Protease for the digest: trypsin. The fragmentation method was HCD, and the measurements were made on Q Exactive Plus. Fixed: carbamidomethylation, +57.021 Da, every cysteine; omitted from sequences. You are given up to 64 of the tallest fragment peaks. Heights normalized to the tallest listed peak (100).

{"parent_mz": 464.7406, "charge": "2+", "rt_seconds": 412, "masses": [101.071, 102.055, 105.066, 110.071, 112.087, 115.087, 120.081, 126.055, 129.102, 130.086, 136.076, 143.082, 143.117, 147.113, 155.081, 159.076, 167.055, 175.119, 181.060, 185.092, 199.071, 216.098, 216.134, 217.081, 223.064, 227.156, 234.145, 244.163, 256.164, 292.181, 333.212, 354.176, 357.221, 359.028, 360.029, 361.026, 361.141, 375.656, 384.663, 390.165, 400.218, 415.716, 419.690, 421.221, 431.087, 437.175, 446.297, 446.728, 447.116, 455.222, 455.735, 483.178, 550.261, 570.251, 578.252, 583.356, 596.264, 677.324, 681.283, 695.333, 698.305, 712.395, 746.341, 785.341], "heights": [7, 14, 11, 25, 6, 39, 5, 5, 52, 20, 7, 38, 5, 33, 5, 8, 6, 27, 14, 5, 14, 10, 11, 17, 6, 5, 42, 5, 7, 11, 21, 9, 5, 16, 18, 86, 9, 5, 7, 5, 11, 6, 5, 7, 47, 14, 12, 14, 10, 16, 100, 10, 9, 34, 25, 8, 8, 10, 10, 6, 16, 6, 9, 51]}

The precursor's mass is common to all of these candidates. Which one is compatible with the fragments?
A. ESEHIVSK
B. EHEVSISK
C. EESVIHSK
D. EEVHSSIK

A
In terms of matched b and y ions, the counts are 12 for A, 4 for B, 6 for C and 2 for D.

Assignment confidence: 99%
Fragment ions: 102.055 (a1), 110.071 (immonium H), 129.102 (y1-H2O), 130.086 (y1-NH3), 147.113 (y1), 199.071 (b2-H2O), 216.134 (y2-H2O), 217.081 (b2), 234.145 (y2), 292.181 (y5²⁺), 333.212 (y3), 400.218 (y7²⁺), 446.297 (y4), 455.735 (prec-H2O²⁺), 483.178 (b4), 578.252 (b5-H2O), 583.356 (y5), 596.264 (b5), 677.324 (b6-H2O), 695.333 (b6), 712.395 (y6)